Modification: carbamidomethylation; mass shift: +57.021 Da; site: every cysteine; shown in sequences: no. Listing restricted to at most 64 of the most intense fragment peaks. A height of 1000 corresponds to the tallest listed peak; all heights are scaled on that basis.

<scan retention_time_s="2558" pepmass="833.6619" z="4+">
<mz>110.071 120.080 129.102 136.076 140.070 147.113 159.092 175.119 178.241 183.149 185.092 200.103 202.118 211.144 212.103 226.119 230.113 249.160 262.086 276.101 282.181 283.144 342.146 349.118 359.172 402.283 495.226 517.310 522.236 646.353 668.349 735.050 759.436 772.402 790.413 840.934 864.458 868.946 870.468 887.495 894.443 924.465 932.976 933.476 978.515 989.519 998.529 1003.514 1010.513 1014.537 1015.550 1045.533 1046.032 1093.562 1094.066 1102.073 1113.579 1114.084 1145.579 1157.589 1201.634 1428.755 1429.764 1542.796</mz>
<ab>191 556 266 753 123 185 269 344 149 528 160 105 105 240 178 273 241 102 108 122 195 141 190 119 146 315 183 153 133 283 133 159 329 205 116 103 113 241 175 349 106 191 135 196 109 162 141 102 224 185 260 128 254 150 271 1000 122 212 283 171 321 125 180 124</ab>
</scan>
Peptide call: QTFYLSNM(+15.99)QPQIQGHNGGIWQQLEDKVR
ID confidence: 99%
Modified residues: oxidation on M8
Monoisotopic mass: 3330.6204 Da
Precursor error: -0.6 ppm
Intensity explained: 64%
Cleavages seen: 15 of 27
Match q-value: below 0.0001
Annotation: y1 175.119, y3 402.283, y4 517.310, y5 646.353, y6 759.436, y7 887.495, y8 1015.550, y9 1201.634, y12 1428.755, y13 1542.796, y15 2+ 868.946, y16 2+ 932.976, y17 2+ 989.519, y19 2+ 1102.073, y19 3+ 735.050, b2 230.113, y7-NH3 870.468, y8-NH3 998.529, y16-NH3 2+ 924.465, y19-NH3 2+ 1093.562, y20-NH3 2+ 1157.589, b2-H2O 212.103, b3-H2O 359.172, b4-H2O 522.236, a2 202.118, internal-QP 226.119, internal-NM(+15.99) 262.086, internal-M(+15.99)Q 276.101, internal-SNM(+15.99) 349.118, immonium H 110.071, immonium F 120.080, immonium Y 136.076, immonium W 159.092, y16 2+ 13C 933.476, y19-NH3 2+ 13C 1094.066, y12 13C 1429.764

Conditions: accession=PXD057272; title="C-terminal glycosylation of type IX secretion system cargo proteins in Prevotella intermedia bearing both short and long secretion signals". Sample from Prevotella intermedia ATCC 25611 = DSM 20706. Anaerobic culture 24 h; membrane, vesicle and culture fluid fractions; partial TFMS deglycosylation; SDS-PAGE into 12 gel segments, in-gel trypsin digestion; nanoLC-MS/MS on Orbitrap Fusion Lumos with FAIMS (-25/-45 V), HCD and targeted CID. The sample: strain: ATCC 25611; medium: brain-heart infusion and tryptic soy broth with hemin, vitamin K and cysteine; time: 24 h growth. Protease: trypsin. Acquisition was done on Orbitrap Fusion Lumos.